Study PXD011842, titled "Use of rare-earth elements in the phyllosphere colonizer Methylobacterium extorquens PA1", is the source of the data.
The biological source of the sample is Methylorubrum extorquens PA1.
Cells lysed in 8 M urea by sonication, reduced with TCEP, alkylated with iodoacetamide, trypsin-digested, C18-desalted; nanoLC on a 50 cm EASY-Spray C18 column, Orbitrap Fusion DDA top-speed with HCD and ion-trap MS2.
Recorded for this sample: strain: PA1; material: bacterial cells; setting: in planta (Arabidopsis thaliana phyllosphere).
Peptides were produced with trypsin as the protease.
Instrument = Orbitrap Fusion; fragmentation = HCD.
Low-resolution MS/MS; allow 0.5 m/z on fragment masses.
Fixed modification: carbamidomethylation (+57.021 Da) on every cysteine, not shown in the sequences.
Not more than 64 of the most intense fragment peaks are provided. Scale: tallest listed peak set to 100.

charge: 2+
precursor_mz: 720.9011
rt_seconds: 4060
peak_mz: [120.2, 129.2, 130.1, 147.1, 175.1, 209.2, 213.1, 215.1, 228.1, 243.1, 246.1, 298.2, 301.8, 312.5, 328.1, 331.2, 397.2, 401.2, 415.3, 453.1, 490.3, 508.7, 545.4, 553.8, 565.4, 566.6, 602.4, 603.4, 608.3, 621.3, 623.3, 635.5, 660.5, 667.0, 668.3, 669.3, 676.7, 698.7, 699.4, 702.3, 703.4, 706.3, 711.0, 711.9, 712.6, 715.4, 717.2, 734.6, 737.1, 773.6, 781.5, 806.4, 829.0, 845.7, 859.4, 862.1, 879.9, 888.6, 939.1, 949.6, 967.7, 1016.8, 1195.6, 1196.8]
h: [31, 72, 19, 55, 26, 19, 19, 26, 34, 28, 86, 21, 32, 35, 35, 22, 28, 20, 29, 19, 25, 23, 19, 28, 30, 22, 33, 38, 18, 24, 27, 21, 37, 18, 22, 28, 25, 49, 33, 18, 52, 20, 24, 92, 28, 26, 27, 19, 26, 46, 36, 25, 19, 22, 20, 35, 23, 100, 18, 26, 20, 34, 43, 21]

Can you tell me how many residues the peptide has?
Residues: 13.

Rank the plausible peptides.
[Gln->pyro-Glu]-QAELKDIVVTDVK
Estimated probability: 99%

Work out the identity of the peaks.
| m/z | ion |
|---|---|
| 129.2 | y1-H2O |
| 147.1 | y1 |
| 228.1 | y2-H2O |
| 246.1 | y2 |
| 397.2 | a4 |
| 565.4 | y10++ |
| 660.5 | y6 |
| 668.3 | b6 |
| 711.9 | prec-H2O++ |
| 773.6 | y7 |
| 781.5 | b7 |
| 888.6 | y8 |
| 1016.8 | y9 |
| 1195.6 | b11 |

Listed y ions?
y1, y2, y6, y7, y8, y9 and y10.